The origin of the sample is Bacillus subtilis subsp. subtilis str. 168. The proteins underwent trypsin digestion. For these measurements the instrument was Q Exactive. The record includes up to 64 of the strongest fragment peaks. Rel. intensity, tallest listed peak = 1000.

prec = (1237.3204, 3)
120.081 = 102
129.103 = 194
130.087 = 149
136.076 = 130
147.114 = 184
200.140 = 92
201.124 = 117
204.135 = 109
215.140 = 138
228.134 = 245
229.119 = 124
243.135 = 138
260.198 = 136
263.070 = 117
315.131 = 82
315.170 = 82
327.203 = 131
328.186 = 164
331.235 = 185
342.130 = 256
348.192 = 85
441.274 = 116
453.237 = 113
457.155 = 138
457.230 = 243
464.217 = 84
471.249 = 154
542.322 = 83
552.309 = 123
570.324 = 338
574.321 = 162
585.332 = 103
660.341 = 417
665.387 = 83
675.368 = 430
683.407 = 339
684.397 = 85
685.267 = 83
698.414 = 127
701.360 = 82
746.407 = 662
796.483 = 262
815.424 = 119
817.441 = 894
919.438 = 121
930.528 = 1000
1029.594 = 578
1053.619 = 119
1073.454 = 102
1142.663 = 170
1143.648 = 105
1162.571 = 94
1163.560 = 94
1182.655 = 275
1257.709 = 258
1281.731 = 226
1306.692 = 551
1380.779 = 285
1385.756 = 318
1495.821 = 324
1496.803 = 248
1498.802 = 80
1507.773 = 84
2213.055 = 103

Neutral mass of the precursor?
3708.939 Da = 3 × (m/z − 1.00728).

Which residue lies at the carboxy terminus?
That is lysine (K).

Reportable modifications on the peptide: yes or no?
Yes. On the peptide: oxidation on M19.

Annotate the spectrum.
129.103 (y1-H2O), 130.087 (y1-NH3), 147.114 (y1), 201.124 (internal LD-CO), 215.140 (a2), 229.119 (internal LD), 243.135 (b2), 260.198 (y2), 263.070 (internal DM(ox)), 315.131 (internal NEA), 328.186 (internal LDV), 331.235 (y3), 342.130 (internal DPE), 441.274 (internal ILDV), 453.237 (b4-H2O), 457.155 (internal DPED), 457.230 (internal EEVV), 471.249 (b4), 552.309 (b5-H2O), 574.321 (y5), 665.387 (b6-H2O), 675.368 (y6), 683.407 (b6), 746.407 (y7), 796.483 (b7), 817.441 (y8), 930.528 (y9), 1029.594 (y10), 1053.619 (b9), 1182.655 (b10), 1257.709 (y12), 1281.731 (b11), 1385.756 (y13), 1495.821 (b13)

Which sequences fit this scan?
EILDVIIKEEVVDPEDIDM(ox)LQDLVLAATNEALK
Match confidence: 99%

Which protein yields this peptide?
Nucleoid-associated protein YaaK (yaaK, P24281), residues 52 to 84.